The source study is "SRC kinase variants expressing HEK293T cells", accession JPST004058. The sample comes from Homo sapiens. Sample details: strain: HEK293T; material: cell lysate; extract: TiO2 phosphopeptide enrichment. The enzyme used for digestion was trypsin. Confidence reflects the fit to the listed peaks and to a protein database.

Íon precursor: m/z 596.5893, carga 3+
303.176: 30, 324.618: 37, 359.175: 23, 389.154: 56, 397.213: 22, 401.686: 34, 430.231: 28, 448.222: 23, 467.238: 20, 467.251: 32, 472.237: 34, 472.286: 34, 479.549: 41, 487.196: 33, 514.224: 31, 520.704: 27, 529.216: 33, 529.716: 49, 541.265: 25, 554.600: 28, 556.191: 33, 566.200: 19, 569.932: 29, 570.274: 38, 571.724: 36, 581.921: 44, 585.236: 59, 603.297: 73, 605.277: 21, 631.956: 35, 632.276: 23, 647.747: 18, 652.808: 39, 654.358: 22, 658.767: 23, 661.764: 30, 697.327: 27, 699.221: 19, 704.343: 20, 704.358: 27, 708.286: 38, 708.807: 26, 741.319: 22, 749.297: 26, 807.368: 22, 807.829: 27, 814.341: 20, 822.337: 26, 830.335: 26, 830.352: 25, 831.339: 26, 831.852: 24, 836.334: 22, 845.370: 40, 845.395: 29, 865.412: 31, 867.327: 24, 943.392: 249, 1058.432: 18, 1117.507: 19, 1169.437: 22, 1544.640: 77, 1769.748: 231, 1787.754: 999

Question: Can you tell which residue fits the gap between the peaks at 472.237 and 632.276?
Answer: The gap equals 160.039 and corresponds to cysteine (C) with carbamidomethylation, which has a residue mass of 160.031.

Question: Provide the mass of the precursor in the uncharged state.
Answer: 1786.746 Da, found by subtracting 1.00728 from the m/z and multiplying the difference by 3.

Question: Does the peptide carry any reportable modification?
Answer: Yes, modified as follows: carbamidomethylation on C5 and phosphorylation on Y9.

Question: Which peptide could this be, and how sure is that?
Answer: KDEVC[Carbamidomethyl]VNPY[Phospho]HYQR (confident)

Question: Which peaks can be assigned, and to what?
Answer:
* 303.176 = y2
* 359.175 = internal-VC[Carbamidomethyl]V
* 472.237 = b4
* 520.704 = y7-NH3^2+
* 529.216 = y7^2+
* 603.297 = y4
* 632.276 = b5
* 658.767 = y9^2+
* 661.764 = b10^2+
* 708.286 = y10^2+
* 830.335 = y12^2+
* 845.370 = b7
* 943.392 = y6
* 1544.640 = y11
* 1787.754 = precursor

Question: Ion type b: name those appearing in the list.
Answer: b4, b5, b7 and b10.

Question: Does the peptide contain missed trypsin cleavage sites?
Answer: 1 found, after K1.